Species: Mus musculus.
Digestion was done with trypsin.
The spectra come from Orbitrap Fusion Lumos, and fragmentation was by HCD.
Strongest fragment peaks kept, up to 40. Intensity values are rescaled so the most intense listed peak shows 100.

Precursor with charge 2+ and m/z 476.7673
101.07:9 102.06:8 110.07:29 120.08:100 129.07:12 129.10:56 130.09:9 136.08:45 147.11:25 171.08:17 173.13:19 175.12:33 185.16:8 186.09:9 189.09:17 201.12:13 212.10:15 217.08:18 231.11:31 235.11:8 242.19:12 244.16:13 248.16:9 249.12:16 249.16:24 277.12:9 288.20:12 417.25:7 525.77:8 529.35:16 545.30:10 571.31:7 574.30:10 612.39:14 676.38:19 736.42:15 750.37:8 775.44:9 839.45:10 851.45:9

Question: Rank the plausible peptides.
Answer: IYM(ox)LLQR 99%

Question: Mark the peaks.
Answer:
imm. Q	101.07
imm. Y	136.08
y1	175.12
a2	249.16
y4	529.35
y5-64	612.39
y5	676.38
y6-64	775.44
y6	839.45

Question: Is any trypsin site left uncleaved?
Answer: It has none.

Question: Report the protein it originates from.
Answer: Nucleoporin NUP188 (Nup188, Q6ZQH8), residues 593 to 599.